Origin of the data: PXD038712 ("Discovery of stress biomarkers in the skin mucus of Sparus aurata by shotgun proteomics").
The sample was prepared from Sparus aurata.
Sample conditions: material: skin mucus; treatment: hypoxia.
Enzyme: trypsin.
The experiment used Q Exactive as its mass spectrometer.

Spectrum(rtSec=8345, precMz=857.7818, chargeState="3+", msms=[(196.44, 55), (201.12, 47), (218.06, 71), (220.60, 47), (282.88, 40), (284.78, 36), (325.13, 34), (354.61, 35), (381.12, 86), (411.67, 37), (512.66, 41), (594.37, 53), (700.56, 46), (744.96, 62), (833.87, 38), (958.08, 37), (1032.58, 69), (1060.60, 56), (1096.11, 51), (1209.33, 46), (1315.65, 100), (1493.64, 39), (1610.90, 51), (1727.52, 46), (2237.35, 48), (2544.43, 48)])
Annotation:
b2+ 218.06
b3+ 381.12
y13++ 744.96
y19++ 1060.60
y20++ 1096.11
Best candidate: C[Carbamidomethyl]GYAGSNFPEHIFPALVGRPIIR (confidence 0.60)
Measured neutral mass: 2570.324 Da